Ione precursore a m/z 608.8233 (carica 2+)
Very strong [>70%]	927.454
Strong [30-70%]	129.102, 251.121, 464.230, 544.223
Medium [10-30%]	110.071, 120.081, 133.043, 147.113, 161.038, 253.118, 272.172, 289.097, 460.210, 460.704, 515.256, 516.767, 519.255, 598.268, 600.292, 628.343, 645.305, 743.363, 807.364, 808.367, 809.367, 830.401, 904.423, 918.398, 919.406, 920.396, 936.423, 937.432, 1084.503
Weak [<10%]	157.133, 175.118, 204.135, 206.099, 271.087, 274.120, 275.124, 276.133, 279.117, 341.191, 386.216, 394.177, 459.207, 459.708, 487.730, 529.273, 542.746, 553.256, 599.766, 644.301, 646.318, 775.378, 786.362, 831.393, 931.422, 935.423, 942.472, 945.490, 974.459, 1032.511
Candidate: ALKEEGN[Deamidated]DLVK 0.70
Neutral mass: 1215.632 Da
Marked peaks: 129.102 y(1)-18; 147.113 y(1); 157.133 a(2); 516.767 y(9)^2; 628.343 b(6); 743.363 b(7); 775.378 y(7); 904.423 y(8); 1032.511 y(9)

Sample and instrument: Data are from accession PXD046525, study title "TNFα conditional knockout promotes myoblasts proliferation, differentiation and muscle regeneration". The sample was taken from Mus musculus. Conditions of this sample: material: primary myoblasts; genotype: floxed control (Tnf flox); time: 2 days differentiation; extract: cytoplasmic protein fraction. enzyme=trypsin. Recorded with HCD fragmentation (instrument: Orbitrap Exploris 480).